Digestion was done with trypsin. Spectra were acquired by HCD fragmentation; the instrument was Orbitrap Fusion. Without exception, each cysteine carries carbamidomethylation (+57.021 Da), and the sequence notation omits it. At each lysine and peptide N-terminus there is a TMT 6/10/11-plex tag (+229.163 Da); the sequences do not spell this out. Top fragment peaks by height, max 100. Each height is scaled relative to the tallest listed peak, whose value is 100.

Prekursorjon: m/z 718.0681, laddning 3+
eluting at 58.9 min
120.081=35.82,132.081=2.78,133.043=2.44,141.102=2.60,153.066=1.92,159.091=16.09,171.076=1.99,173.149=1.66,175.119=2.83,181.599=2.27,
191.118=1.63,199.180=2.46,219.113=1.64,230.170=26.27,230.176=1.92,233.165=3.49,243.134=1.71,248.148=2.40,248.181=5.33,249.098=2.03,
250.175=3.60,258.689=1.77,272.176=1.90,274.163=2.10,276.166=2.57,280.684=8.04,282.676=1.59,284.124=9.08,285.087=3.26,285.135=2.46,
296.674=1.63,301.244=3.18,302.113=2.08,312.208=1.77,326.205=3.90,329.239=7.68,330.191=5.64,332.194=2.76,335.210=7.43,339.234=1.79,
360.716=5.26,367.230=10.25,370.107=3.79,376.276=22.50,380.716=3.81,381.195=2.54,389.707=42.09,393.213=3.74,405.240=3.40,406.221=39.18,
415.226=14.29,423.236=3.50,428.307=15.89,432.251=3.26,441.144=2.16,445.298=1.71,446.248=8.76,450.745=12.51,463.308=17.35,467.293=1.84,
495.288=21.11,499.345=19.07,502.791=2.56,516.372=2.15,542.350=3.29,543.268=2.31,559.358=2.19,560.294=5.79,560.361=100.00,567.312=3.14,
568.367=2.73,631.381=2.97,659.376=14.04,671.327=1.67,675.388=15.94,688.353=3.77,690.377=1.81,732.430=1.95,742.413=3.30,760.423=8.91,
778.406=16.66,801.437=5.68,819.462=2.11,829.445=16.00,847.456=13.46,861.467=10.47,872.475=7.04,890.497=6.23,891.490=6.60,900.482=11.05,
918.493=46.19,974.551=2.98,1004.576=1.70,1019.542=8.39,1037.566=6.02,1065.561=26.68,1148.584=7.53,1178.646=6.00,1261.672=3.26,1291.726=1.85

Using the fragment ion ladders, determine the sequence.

The precursor, m/z 718.0681 with charge state 3+, has neutral mass 2151.182 Da.

The y series goes from the C-terminus, and its starting value is water plus a proton (19.018):
y1 376.276: +357.258 = K(+229.16)
y2 463.308: +87.032 = S
y3 560.361: +97.053 = P
y4 675.388: +115.027 = D
y5 861.467: +186.079 = W
y6 974.551: +113.084 = L/I
Delta (MH+ - last y): 1177.64 = an open gap

The b-ion series, read from the N-terminus, with a start of 1.007 (one proton):
b1 329.239: +328.232 = V with the terminal +229.16
b2 428.307: +99.068 = V
b3 499.345: +71.038 = A
b4 659.376: +160.031 = C(+57.02)
b5 760.423: +101.047 = T
b6 847.456: +87.033 = S
b7 918.493: +71.037 = A
b8 1065.561: +147.068 = F
b9 1178.646: +113.085 = L/I
b10 1291.726: +113.080 = L/I

So the match is VVACTSAFLLWDPSK, and its mass works out to 2151.180 Da. These steps cannot tell L from I.

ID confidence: 99%
Peak labels:
- y1, 376.276
- y2, 463.308
- y3, 560.361
- y3^2+, 280.684
- y4, 675.388
- y5, 861.467
- y6, 974.551
- b1, 329.239
- b2, 428.307
- b3, 499.345
- b4, 659.376
- b5, 760.423
- b6, 847.456
- b7, 918.493
- b8, 1065.561
- b9, 1178.646
- b10, 1291.726
- y2-H2O, 445.298
- y3-H2O, 542.350
- b5-H2O, 742.413
- b6-H2O, 829.445
- b7-H2O, 900.482
- a1, 301.244
- a4, 631.381
- a5, 732.430
- a6, 819.462
- a7, 890.497
- a8, 1037.566
- internal AF-CO, 191.118
- internal AF, 219.113
- internal WD, 302.113
- Imm-F, 120.081
- Imm-C(cam), 133.043
- Imm-W, 159.091
- tag ion, 230.170
Probably mixed in: HQPADLLEFALQHFTR [z=3] - y1 175.119, y2 276.166, y3 423.236, b2 495.288, y4 560.294, y5 688.353, b5 778.406, y6 801.437, y7 872.475, b6 891.490, b7 1004.576, y8 1019.542, y9 1148.584, y10 1261.672